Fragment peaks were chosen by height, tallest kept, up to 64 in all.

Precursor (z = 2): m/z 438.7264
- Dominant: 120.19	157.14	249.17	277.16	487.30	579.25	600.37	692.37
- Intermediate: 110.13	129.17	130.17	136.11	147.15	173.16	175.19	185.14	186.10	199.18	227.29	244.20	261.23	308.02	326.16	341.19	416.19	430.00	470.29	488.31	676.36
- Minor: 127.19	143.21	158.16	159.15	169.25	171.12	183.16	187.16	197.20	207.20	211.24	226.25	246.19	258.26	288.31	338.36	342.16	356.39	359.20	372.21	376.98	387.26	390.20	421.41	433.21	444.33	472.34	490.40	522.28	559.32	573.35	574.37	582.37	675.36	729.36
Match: FELPENK (very strong)
Molecular formula: C40H61N9O13
Precursor error: -0.7 ppm
From protein: Uncharacterized protein (SPN3US_0080, G5DEH3)
Residues: 19-25
Protein's organism: Salmonella phage
Residues the ladder does not order: P4-E5
What each peak is: y1-H2O = 129.17 | y1 = 147.15 | y2-NH3 or y4^2 = 244.20 | a2 = 249.17 | y2 = 261.23 | b2 = 277.16 | b3-H2O or y3-H2O = 372.21 | p-H2O^2 = 430.00 | y4 = 487.30 | y4 M+1 = 488.31 | y5-H2O = 582.37 | y5 = 600.37 | y6 = 729.36

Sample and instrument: Sample source (organism): Salmonella phage SPN3US. Conditions of this sample: material: cells; medium: M9CA medium with glucose. The digestion used trypsin. Measurements were performed with Orbitrap Fusion Lumos as the instrument. Fragment masses are of low resolution, good to about 0.5 m/z.